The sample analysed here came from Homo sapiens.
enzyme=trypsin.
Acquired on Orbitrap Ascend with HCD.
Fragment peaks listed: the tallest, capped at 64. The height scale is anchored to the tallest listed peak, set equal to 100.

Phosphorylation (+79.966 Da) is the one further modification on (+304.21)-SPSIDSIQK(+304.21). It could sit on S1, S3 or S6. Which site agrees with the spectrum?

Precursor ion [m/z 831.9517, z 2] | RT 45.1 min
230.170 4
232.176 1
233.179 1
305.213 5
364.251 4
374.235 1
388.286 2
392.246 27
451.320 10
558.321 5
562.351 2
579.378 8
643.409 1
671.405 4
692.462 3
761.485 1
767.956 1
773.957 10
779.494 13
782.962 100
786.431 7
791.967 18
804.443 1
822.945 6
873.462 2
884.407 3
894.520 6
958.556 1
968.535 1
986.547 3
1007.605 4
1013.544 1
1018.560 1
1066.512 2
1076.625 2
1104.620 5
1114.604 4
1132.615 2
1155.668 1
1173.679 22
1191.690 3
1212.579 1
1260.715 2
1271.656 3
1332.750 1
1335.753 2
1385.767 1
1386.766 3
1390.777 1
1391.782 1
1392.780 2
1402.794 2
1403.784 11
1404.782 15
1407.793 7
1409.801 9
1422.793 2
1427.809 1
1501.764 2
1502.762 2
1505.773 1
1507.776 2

It is S3, and not S1, that fits b1 at 392.246 and y8 at 1271.656. What is seen for y4 at 779.494, y5 at 894.520 and y6 at 1007.605 fits S3 and does not fit S6. The modification resides on S3; written in full, (+304.21)-SPS(+79.97)IDSIQK(+304.21).

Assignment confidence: 0.98
Labelled peaks: prec-H3PO4++ = 782.96, b1 = 392.25, y8-H3PO4 = 1173.68, y4 = 779.49, y1 = 451.32, y2 = 579.38, b5-H3PO4 = 786.43, y5 = 894.52, prec-H2O++ = 822.95, b3-H3PO4 = 558.32, cleaved tag = 305.21, b4-H3PO4 = 671.41, b8-H3PO4 = 1114.60, y6 = 1007.61, a1 = 364.25, y3 = 692.46, b7-H3PO4 = 986.55, b5 = 884.41, y8 = 1271.66, b6-H3PO4 = 873.46, y2-NH3 = 562.35, y7-H3PO4 = 1076.63, b7-H2O = 1066.51, y4-H2O = 761.49, b8 = 1212.58